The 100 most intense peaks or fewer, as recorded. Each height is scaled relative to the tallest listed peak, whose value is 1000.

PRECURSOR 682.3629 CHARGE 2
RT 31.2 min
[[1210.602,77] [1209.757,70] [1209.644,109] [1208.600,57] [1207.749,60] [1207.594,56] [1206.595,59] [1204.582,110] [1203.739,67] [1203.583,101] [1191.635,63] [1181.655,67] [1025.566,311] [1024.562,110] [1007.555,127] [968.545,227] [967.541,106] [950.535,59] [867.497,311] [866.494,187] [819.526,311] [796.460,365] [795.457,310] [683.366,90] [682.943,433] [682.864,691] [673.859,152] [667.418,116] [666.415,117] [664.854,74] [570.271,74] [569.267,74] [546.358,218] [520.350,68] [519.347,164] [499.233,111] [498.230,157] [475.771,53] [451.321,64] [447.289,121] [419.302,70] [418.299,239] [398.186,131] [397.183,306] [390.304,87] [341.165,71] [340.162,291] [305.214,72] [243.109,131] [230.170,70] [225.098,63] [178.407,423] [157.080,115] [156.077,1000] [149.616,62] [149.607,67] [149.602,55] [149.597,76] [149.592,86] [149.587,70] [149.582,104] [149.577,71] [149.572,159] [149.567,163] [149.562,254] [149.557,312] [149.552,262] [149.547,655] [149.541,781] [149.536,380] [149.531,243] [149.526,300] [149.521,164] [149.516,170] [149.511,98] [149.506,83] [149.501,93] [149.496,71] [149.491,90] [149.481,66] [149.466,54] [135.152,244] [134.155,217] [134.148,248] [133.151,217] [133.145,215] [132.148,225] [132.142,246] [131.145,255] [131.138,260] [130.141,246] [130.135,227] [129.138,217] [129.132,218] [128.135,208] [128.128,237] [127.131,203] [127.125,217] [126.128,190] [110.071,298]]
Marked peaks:
| m/z | ion |
|---|---|
| 110.071 | Imm-H |
| 126.128 | reporter |
| 127.125 | reporter |
| 127.131 | reporter |
| 128.128 | reporter |
| 128.135 | reporter |
| 129.132 | reporter |
| 129.138 | reporter |
| 130.135 | reporter |
| 130.141 | reporter |
| 131.138 | reporter |
| 131.145 | reporter |
| 132.142 | reporter |
| 132.148 | reporter |
| 133.145 | reporter |
| 133.151 | reporter |
| 134.148 | reporter |
| 134.155 | reporter |
| 135.152 | reporter |
| 156.077 | y1 |
| 157.080 | y1 isotope |
| 225.098 | y2-H2O |
| 243.109 | y2 |
| 305.214 | whole tag |
| 340.162 | y3 |
| 341.165 | y3 isotope |
| 390.304 | a1 |
| 397.183 | y4 |
| 398.186 | y4 isotope |
| 418.299 | b1 |
| 419.302 | b1 isotope |
| 498.230 | y5 |
| 519.347 | b2 |
| 520.350 | b2 isotope |
| 569.267 | y6 |
| 666.415 | b3 |
| 795.457 | b4 |
| 866.494 | b5 |
| 967.541 | b6 |
| 1024.562 | b7 |
Best candidate: [TMTpro]-LTFEATGPSH (prob. 99%)
Formula: C55[13C]7H95N13[15N]2O19
Calculated monoisotopic mass: 1362.7104 Da
Error: +0.6 ppm
Cleavages seen: 9 of 9
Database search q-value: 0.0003
Termini: one end was not made by the enzyme

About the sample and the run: Material from Homo sapiens was analysed. Recorded for this sample: strain: HCT116; material: cell lysate; extract: soluble fraction after 48-58 °C heat gradient; multiplexed treatments: water control, O-acetyl-ADP-ribose, ADP-ribose, nicotinamide, NAD, AMP (1 mM each). The digest was prepared with trypsin. Acquisition details: instrument Orbitrap Fusion Lumos, fragmentation HCD.